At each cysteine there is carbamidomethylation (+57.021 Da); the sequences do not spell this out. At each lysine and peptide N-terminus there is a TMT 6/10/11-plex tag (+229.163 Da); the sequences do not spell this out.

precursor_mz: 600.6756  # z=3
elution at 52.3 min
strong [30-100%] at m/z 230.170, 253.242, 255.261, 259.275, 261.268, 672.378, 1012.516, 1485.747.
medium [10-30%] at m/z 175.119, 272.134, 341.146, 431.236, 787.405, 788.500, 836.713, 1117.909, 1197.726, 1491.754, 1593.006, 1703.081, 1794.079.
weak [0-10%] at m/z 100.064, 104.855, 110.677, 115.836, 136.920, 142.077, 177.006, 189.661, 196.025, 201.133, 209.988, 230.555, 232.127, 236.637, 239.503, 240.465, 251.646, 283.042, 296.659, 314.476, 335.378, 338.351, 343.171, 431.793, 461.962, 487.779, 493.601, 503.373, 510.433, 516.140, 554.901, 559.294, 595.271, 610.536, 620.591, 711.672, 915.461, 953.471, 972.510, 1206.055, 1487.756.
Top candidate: SKNPQDLQAANR, probability 99%
Modified residues: only the fixed ones; Chemical formula: C70[13C]8H132N22[15N]2O24; Monoisotopic mass: 1799.0055 Da; Error: -0.3 ppm; Matched intensity: 24%; Protein match: ADP-ribosylation factor-binding protein GGA (MGAL_10B002158, A0A8B6GKH9); Position in protein: 184-195; Neutral mass: 1799.005 Da
Fragment matches: y1+ at 175.119; y4+ at 431.236; y5+ at 559.294; y6+ at 672.378; y7+ at 787.405; y8+ at 915.461; y9+ at 1012.516; b3+ at 788.500; y2-NH3+ at 272.134; y3-NH3+ at 343.171; cleaved tag at 230.170

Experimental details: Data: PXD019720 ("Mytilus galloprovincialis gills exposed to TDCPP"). The sample was sourced from Mytilus galloprovincialis. Sample details: run type: fraction series; material: gills; mixed conditions: control, solvent control (acetone) and TDCPP 10 µg/L at 7 and 28 days; extract: high pH reversed-phase peptide fraction; fraction: fraction 5. Protease used: trypsin. Instrument: LTQ Orbitrap Elite.